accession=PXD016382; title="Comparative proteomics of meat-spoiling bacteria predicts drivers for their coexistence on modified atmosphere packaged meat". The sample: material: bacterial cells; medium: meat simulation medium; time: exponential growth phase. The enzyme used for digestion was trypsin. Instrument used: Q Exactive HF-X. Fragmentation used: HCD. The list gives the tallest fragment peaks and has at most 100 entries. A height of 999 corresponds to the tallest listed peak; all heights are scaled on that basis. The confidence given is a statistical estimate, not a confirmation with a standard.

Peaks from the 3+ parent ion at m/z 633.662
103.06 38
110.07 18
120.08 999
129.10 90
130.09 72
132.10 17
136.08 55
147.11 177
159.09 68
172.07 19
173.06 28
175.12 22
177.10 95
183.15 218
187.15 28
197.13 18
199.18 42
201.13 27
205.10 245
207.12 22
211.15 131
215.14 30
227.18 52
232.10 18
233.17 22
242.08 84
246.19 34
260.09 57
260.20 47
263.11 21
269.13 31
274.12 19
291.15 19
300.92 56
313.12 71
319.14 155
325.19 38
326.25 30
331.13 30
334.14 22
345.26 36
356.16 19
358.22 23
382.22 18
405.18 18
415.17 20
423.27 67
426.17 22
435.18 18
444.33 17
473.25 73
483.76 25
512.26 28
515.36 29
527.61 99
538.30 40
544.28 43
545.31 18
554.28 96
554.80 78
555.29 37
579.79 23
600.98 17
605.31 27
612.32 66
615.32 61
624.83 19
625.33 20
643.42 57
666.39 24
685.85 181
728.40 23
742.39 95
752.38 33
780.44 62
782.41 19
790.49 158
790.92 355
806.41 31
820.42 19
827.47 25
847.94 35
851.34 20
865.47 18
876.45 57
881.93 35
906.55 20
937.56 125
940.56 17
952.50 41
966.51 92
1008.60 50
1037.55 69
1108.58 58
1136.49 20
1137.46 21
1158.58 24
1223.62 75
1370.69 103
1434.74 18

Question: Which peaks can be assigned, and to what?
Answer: 120.08 = immonium F, 790.92 = y_13++, 205.10 = b_2, 183.15 = PI-CO internal, 685.85 = y_11++, 147.11 = y_1, 319.14 = b_3, 211.15 = PI internal, 1370.69 = y_11, 527.61 = y_13+++, 742.39 = y_12++, 177.10 = a_2, 966.51 = y_7, 129.10 = y_1-H2O, 554.80 = y_9++, 1223.62 = y_10, 473.25 = PIFD internal, 130.09 = y_1-NH3, 1037.55 = y_8, 159.09 = immonium W, 423.27 = y_3, 612.32 = y_10++, 780.44 = y_6, 615.32 = PIFDAA internal, 1108.58 = y_9, 876.45 = y_15++, 136.08 = immonium Y, 260.20 = y_2, 544.28 = PIFDA internal, 538.30 = y_4, 325.19 = NPI internal, 847.94 = y_14++, 269.13 = GNP internal, 512.26 = b_5-NH3, 483.76 = y_7++, 666.39 = y_5, 358.22 = PIF internal, 334.14 = FDA internal, 263.11 = FD internal, 172.07 = GN internal, 782.41 = y_13-NH3++, 291.15 = a_3, 382.22 = GNPI internal, 405.18 = FDAA internal

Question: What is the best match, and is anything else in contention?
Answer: FGNPIFDAAWNKDYIK
How sure: secure
Likely also present: DGSAFFQAVVVK, 2+, precursor 634.35. Ions: 173.06 = b_2, 246.19 = y_2, 260.09 = b_3, 331.13 = b_4, 345.26 = y_3, 444.33 = y_4, 515.36 = y_5, 643.42 = y_6, 790.49 = y_7, 937.56 = y_8, 1008.60 = y_9